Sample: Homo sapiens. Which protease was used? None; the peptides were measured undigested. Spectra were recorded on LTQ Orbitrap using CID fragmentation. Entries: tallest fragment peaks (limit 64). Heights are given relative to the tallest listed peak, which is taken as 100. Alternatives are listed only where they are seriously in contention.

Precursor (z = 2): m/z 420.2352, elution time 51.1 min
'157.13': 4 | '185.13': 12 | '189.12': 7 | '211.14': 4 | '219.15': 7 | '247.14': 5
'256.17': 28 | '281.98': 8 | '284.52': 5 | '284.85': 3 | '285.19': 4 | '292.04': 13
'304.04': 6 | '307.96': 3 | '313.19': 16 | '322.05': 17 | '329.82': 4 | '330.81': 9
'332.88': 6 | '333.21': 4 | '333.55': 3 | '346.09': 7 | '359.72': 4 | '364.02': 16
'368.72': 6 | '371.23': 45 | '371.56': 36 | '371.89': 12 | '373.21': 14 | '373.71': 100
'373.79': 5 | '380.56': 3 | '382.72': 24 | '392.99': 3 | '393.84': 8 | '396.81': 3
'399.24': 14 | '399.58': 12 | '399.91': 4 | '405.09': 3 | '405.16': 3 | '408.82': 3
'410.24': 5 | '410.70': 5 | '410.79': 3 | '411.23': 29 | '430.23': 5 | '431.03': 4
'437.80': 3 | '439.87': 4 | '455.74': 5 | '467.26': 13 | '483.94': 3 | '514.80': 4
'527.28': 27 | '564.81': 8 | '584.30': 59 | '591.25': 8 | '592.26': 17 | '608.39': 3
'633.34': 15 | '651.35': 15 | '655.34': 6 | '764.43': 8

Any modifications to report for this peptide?
No, none to report.

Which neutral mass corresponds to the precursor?
838.456 Da; that is (m/z − 1.00728) times 2.

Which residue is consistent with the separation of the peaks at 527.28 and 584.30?
Spacing 57.02 -> glycine (G), residue mass 57.02.

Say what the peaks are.
* 189.12 = y2 +LG
* 373.21 = y4 +PS
* 430.23 = y5 +G
* 527.28 = y6 +P
* 584.30 = y7 +G
* 655.34 = y8 +A
* 185.13 = b2 +LA
* 256.17 = b3 +A
* 313.19 = b4 +G
* 410.24 = b5 +P
* 467.26 = b6 +G
* 651.35 = b8 +PS
* 764.43 = b9 +L
* 633.34 = b8-H2O
* 157.13 = a2
* 285.19 = a4
* 411.23 = p-H2O^2+

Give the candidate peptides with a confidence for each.
  LAAGPGPSLG: 0.99

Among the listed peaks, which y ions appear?
y2, y4, y5, y6, y7 and y8.

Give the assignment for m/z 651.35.
For m/z 651.35, the assignment is b8: the first 8 residues (LAAGPGPS), charge 1+.

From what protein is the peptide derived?
Insulin-like growth factor-binding protein 4 (IGFBP4, P22692), residues 12 to 21.

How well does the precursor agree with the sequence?
By calculation the m/z is 420.2347, which means an error of +1.2 ppm.